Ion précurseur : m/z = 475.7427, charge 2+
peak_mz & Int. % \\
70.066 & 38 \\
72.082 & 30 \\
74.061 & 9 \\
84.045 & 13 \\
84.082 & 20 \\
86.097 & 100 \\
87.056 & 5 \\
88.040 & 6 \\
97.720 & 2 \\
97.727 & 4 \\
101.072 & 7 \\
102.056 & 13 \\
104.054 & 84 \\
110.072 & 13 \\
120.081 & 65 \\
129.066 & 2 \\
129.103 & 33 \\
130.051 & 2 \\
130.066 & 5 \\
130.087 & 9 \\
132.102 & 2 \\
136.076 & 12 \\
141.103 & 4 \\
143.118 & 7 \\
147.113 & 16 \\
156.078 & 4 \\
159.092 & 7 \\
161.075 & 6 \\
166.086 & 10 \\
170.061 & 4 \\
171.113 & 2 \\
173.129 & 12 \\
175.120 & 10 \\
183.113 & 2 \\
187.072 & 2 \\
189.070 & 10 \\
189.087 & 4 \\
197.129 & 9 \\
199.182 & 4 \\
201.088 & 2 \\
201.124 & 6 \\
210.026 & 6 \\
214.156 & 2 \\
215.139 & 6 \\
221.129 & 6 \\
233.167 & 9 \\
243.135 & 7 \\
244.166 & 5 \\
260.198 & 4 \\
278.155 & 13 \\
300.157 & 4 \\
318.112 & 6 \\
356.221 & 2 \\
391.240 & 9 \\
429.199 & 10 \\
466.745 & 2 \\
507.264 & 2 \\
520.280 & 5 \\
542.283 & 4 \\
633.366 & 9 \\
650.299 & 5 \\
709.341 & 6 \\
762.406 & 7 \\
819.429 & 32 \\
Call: MGELEIMK (confidence 99%)
Bond coverage: 7 of 7 | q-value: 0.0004 | Protein's organism: Nematostella vectensis
Peak annotations: [(84.045, "E-H2O immonium"), (84.082, "K-NH3 immonium"), (86.097, "L/I immonium"), (102.056, "E immonium"), (104.054, "M immonium"), (129.103, "y1-H2O"), (130.087, "y1-NH3"), (147.113, "y1"), (161.075, "a2"), (187.072, "GE internal"), (189.070, "b2"), (215.139, "EL-CO internal"), (243.135, "EL internal"), (278.155, "y2"), (300.157, "GEL internal"), (318.112, "b3"), (356.221, "LEI internal"), (391.240, "y3"), (429.199, "GELE internal"), (520.280, "y4"), (633.366, "y5"), (762.406, "y6"), (819.429, "y7")]

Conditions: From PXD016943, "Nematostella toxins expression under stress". Sample origin: Nematostella vectensis. Sample conditions: material: whole polyps (3 females pooled); strain: North Carolina population; treatment: control (20 °C, normal conditions). The enzyme used for digestion was trypsin. Mass spectrometer Q Exactive, fragmentation HCD.